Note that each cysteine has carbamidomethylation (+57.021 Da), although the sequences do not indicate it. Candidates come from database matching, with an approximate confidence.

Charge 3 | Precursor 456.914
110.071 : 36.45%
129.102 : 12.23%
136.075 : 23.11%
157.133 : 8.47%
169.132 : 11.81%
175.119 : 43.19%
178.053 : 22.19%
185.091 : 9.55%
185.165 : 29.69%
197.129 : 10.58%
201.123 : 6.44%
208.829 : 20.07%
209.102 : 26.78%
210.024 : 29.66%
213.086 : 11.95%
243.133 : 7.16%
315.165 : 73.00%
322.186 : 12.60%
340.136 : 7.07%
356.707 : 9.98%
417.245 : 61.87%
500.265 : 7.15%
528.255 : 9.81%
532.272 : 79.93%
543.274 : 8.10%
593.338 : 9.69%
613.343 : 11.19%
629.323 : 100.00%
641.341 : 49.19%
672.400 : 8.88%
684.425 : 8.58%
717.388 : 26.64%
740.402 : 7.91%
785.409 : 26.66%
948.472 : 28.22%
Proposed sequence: VLAHYGVPDLER
Est. probability: 0.99
Calculated mass: 1367.7197 Da | Bonds covered: 8 of 11 | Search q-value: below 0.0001 | Source protein: biotin carboxylase (RAM_21220, A0A9R0NY31) | Observed mass: 1367.720 Da
Fragment ions: 629.323 y5 | 532.272 y4 | 315.165 y5(2+) | 417.245 y3 | 641.341 b6 | 175.119 y1 | 110.071 H immonium | 185.165 a2 | 948.472 y8 | 209.102 AH internal | 785.409 y7 | 136.075 Y immonium | 322.186 LAH internal | 213.086 PD internal | 169.132 VP-CO internal | 613.343 a6 | 197.129 VP internal | 185.091 PD-CO internal | 543.274 y9(2+) | 740.402 b7 | 243.133 LE internal

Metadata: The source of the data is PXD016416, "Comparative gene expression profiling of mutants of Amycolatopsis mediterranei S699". Sample source (organism): Amycolatopsis mediterranei S699. Conditions of this sample: material: cells. The digest was prepared with trypsin. Instrument: Q Exactive.